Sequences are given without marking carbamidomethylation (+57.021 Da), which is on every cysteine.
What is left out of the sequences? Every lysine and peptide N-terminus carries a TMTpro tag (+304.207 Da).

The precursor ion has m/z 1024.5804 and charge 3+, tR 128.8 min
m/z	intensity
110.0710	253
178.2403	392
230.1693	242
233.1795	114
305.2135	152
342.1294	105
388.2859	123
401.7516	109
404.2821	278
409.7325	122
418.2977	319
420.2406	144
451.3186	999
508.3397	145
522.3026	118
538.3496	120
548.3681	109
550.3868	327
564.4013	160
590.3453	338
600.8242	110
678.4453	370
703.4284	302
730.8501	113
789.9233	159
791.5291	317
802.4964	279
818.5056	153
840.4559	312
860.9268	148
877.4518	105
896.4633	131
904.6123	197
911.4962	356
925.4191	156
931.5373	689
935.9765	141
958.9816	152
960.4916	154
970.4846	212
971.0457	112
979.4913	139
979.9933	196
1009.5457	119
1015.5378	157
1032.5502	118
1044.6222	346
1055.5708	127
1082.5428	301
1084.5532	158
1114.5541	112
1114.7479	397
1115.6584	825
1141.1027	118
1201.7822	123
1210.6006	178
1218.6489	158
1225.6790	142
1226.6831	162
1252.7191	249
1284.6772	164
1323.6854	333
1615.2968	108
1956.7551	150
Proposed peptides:
  LGDIVEIAHPNDEYSPLLLQVK: 99%
Modified residues: only the fixed ones; Chemical formula: C128[13C]14H229N29[15N]4O41; Calculated mass: 3070.7200 Da; Precursor error: -0.2 ppm; Matched intensity: 53%; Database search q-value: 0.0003; Protein: GATOR1 complex protein DEPDC5 (DEPDC5, O75140); Protein positions: 35-56; Taxon: Homo sapiens; Residues the ladder does not order: G2-D3, P10-D12, E13-Y14, P16-L17
Labelled peaks:
110.0710	253	imm. H
178.2403	392	n/a
230.1693	242	n/a
233.1795	114	n/a
305.2135	152	tag ion
342.1294	105	n/a
388.2859	123	n/a
401.7516	109	n/a
404.2821	278	n/a
409.7325	122	n/a
418.2977	319	b1+
420.2406	144	n/a
451.3186	999	y1+
508.3397	145	n/a
522.3026	118	n/a
538.3496	120	n/a
548.3681	109	n/a
550.3868	327	y2+
564.4013	160	n/a
590.3453	338	b3+
600.8242	110	n/a
678.4453	370	y3+
703.4284	302	b4+
730.8501	113	n/a
789.9233	159	b12++
791.5291	317	y4+
802.4964	279	b5+
818.5056	153	n/a
840.4559	312	n/a
860.9268	148	n/a
877.4518	105	n/a
896.4633	131	n/a
904.6123	197	y5+
911.4962	356	n/a
925.4191	156	n/a
931.5373	689	b6+
935.9765	141	b14++
958.9816	152	n/a
960.4916	154	n/a
970.4846	212	b15-H2O++
971.0457	112	n/a
979.4913	139	b15++
979.9933	196	b15++ iso1
1009.5457	119	n/a
1015.5378	157	n/a
1032.5502	118	n/a
1044.6222	346	b7+
1055.5708	127	n/a
1082.5428	301	n/a
1084.5532	158	b17++
1114.5541	112	n/a
1114.7479	397	y7+
1115.6584	825	b8+
1141.1027	118	b18++
1201.7822	123	y8+
1210.6006	178	n/a
1218.6489	158	n/a
1225.6790	142	n/a
1226.6831	162	n/a
1252.7191	249	b9+
1284.6772	164	n/a
1323.6854	333	n/a
1615.2968	108	n/a
1956.7551	150	n/a

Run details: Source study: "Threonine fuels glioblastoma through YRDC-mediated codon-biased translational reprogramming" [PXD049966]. Taxonomy: Homo sapiens. Recorded for this sample: strain: GSC456; material: glioblastoma stem cells; health: glioblastoma; fraction: 04. The peptides come from proteins digested with trypsin. Instrument: Orbitrap Fusion Lumos, HCD.